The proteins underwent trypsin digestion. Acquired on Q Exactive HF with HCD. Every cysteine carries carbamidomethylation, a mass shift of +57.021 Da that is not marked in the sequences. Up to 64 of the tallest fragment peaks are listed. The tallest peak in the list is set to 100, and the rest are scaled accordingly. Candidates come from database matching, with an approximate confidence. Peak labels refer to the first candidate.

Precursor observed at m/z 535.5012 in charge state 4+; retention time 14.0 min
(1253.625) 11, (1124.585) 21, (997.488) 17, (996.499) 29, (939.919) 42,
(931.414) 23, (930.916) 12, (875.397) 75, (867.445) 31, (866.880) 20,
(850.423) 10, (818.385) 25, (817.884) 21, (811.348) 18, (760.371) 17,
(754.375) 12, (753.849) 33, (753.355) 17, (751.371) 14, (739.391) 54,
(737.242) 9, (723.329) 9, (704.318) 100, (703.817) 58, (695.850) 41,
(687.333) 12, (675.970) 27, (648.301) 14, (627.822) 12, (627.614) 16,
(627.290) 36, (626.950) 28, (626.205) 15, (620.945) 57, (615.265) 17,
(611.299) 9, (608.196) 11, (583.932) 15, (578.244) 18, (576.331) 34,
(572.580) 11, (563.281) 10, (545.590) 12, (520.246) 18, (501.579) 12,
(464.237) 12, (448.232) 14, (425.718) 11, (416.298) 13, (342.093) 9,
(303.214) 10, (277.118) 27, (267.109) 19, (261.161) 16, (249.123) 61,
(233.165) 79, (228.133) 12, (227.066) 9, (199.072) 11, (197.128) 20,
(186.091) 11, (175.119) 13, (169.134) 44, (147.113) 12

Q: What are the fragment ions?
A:
147.113: y1 +K
303.214: y2 +R
416.298: y3 +I
576.331: y4 +C
739.391: y5 +Y
867.445: y6 +Q
996.499: y7 +E
1124.585: y8 +K
1253.625: y9 +E
695.850: y10^2+ +H
464.237: y10^3+
760.371: y11^2+ +E
817.884: y12^2+ +D
545.590: y12^3+
875.397: y13^2+ +D
583.932: y13^3+
939.919: y14^2+ +E
626.950: y14^3+
675.970: y15^3+ +F
261.161: b2 +LF
850.423: y6-NH3
425.718: y6-NH3^2+
687.333: y10-NH3^2+
751.371: y11-H2O^2+
866.880: y13-NH3^2+
930.916: y14-H2O^2+
931.414: y14-NH3^2+
233.165: a2
249.123: internal FE-CO
267.109: internal EH
277.118: internal FE
818.385: y12^2+ M+1

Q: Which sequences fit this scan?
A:
#1 LFEDDEHEKEQYCIRK (confident)